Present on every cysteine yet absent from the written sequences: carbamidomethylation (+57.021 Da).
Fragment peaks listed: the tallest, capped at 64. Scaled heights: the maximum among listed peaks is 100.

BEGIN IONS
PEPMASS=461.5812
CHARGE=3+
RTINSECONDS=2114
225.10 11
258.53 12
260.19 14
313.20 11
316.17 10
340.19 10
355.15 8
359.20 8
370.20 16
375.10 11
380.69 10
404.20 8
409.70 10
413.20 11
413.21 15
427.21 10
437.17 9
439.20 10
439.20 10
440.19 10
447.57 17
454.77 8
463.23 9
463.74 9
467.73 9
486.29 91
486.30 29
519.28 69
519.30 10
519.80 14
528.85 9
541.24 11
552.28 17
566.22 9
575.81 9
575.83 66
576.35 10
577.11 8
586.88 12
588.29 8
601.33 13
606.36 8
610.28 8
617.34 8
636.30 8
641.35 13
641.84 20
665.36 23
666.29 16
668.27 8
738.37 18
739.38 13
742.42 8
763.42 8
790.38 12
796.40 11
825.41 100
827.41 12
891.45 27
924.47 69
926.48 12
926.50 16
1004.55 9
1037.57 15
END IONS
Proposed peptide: TMIIVSHDPELK (0.99)
Modifications: none | Elemental formula: C61H103N15O19S | Theoretical neutral mass: 1381.7275 Da | Mass error: -4.2 ppm | Bonds covered: 9 of 11 | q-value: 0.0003 | Measured neutral mass: 1381.722 Da
Explained peaks: y7 825.41; y4 486.29; y8 924.47; y9^2+ 519.28; y10^2+ 575.83; y6 738.37; y7^2+ 413.21; y9 1037.57; y2 260.19; y11^2+ 641.35; y5 601.33; internal SH 225.10; internal PEL 340.19; internal VSHD 439.20; y7-H2O^2+ 404.20

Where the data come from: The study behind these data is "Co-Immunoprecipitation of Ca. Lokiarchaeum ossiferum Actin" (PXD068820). The sample comes from Candidatus Lokiarchaeum ossiferum. Conditions of this sample: material: formaldehyde-crosslinked cell lysate; treatment: IgG beads (control); extract: immunoprecipitation, on-bead digest. Enzyme: trypsin. Acquisition instrument: timsTOF HT.